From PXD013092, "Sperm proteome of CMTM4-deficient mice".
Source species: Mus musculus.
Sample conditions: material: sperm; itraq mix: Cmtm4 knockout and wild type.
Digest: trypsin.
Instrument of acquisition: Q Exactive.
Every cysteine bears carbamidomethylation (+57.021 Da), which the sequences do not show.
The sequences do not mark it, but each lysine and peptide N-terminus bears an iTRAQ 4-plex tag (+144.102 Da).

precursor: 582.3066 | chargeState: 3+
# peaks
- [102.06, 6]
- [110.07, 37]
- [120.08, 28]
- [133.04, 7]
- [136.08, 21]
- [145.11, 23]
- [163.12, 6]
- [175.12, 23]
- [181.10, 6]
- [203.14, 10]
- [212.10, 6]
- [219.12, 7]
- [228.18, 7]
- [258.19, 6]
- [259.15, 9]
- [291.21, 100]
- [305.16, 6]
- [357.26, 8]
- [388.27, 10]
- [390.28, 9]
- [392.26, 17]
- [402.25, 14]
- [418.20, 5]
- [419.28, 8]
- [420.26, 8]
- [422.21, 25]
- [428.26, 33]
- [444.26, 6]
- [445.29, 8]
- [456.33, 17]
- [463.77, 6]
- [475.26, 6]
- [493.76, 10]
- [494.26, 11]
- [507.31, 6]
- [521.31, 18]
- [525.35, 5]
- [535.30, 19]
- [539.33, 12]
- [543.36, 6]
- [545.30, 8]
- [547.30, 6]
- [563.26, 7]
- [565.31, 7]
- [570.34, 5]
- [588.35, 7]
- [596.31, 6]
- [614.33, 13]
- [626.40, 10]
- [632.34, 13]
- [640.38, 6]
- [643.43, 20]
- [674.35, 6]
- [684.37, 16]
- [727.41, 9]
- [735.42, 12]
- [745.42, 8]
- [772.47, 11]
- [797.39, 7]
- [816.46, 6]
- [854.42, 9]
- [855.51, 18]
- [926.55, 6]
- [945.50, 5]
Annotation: y1 175.12 | y4 545.30 | y5 674.35 | y8 945.50 | b1 258.19 | E immonium 102.06 | cleaved tag 145.11
Interpretation: LSPETQSAIEQEIR, 0.75; else LSSEDKETM[Oxidation]EK, 0.05